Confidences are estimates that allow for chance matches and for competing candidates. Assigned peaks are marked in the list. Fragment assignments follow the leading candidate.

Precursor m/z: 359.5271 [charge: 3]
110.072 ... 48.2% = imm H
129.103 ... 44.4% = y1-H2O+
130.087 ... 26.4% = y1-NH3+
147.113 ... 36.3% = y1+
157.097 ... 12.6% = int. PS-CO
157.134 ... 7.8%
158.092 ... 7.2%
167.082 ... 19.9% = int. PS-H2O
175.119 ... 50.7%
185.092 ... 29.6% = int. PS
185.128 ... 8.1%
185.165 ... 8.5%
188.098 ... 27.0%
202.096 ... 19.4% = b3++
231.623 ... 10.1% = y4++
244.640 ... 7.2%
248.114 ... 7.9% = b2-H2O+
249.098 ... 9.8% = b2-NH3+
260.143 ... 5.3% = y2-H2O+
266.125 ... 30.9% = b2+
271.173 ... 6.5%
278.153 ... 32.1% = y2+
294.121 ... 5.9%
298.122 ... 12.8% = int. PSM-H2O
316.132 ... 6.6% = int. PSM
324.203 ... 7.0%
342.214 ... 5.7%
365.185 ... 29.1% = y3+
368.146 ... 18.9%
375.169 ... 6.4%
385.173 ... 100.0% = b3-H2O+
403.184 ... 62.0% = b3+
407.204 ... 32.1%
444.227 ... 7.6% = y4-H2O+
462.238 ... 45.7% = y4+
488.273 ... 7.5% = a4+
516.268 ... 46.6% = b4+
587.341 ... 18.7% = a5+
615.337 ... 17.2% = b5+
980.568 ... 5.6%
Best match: HQHLVPSMK 99%
Modifications: none
Formula: C47H77N15O12S
Theoretical neutral mass: 1075.5597 Da
Share of listed intensity explained: 77%
Precursor neutral mass: 1075.559 Da

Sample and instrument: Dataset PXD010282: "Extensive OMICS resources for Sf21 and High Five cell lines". Organisms in this study: Spodoptera frugiperda and Trichoplusia ni. Sample details: strain: Sf21; material: cells; extract: tryptic peptides, high pH reversed-phase prefractionated; method: MaxQuant Andromeda peak list, HCD FTMS. The peptides come from proteins digested with trypsin. Fragment m/z values are singly charged equivalents where a charge could be assigned, and as recorded otherwise.